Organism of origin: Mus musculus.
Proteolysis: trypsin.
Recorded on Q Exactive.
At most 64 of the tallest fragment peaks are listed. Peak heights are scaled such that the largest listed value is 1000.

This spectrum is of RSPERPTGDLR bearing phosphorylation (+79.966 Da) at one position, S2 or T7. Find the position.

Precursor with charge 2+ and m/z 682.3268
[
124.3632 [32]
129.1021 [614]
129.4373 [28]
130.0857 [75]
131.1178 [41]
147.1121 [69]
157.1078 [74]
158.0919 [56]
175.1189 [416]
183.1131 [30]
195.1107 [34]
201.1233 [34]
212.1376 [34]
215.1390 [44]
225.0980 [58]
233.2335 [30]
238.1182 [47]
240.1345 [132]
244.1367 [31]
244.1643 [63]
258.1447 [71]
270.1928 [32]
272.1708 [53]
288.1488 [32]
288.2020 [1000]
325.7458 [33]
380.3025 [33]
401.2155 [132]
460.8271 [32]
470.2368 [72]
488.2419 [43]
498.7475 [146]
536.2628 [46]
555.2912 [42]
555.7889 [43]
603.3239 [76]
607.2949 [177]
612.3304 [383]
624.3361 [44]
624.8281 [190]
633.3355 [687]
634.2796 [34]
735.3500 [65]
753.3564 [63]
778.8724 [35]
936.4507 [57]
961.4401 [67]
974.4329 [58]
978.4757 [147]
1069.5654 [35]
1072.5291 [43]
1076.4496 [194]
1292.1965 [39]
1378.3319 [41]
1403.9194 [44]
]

Modified at T7: RSPERPT(ph)GDLR. Modification at T7 explains b2 at 244.1367 and b4 at 470.2368; modification at S2 does not.

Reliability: 95%
Other candidates: RS(ph)PERPTGDLR (5%)
Assignments (top candidate): {"y2": 288.2020, "p-H3PO4++": 633.3355, "y1": 175.1189, "b9": 1076.4496, "b9-H3PO4": 978.4757, "y1-H2O": 157.1078, "b4": 470.2368, "b8": 961.4401, "y1-NH3": 158.0919, "y10-H3PO4++ iso1": 555.7889, "y10-H3PO4++": 555.2912, "y2-H2O": 270.1928, "b2": 244.1367}